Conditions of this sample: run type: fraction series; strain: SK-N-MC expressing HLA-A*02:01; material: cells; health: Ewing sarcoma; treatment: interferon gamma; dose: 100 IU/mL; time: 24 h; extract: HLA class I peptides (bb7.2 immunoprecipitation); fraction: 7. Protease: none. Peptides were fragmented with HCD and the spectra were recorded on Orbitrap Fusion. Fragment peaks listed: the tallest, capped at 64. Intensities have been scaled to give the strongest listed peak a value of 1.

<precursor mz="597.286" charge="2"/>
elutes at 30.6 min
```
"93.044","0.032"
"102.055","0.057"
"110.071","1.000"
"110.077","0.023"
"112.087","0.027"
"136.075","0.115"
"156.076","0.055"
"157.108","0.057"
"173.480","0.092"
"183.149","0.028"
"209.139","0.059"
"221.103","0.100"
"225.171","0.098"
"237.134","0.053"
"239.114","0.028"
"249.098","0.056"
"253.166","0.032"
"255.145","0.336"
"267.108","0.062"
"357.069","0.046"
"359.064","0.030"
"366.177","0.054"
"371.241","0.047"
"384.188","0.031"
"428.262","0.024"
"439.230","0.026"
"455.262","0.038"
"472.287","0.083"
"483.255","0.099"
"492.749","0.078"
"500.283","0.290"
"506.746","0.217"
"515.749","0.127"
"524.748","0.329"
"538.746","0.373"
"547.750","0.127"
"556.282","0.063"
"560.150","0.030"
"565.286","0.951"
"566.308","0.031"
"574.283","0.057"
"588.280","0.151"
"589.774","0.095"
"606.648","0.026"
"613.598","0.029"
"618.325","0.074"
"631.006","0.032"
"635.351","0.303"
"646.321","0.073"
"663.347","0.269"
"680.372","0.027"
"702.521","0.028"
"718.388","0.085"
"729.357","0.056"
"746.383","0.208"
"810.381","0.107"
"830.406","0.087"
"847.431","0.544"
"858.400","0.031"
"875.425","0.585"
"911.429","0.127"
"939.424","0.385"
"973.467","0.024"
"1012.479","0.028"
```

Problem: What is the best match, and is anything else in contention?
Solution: RITEYM(ox)EHV [very strong]

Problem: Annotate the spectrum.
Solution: y2 +HV at 255.145 | y3 +E at 384.188 | b3 +RIT at 371.241 | b4 +E at 500.283 | b5 +Y at 663.347 | b6 +M(ox) at 810.381 | b7 +E at 939.424 | b8(2+) +H at 538.746 | y2-H2O at 237.134 | y3-H2O at 366.177 | y8-CH4SO at 973.467 | b2-NH3 at 253.166 | b4-NH3 at 483.255 | b5-NH3 at 646.321 | b6-CH4SO at 746.383 | b7-CH4SO at 875.425 | b8-CH4SO at 1012.479 | a4 at 472.287 | a5 at 635.351 | a7 at 911.429 | precursor-CH4SO(2+) at 565.286 | precursor-H2O(2+) at 588.280 | imm. E at 102.055 | imm. H at 110.071 | imm. R-NH3 at 112.087 | imm. Y at 136.075

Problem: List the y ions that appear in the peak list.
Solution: y2 and y3.

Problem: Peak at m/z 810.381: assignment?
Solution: Ion: b6. m/z: 810.381. Corresponds to the first 6 residues (RITEYM), charge 1+.

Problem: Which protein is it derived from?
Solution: Oxysterol-binding protein-related protein 2 (OSBPL2, Q9H1P3), residues 106 to 114.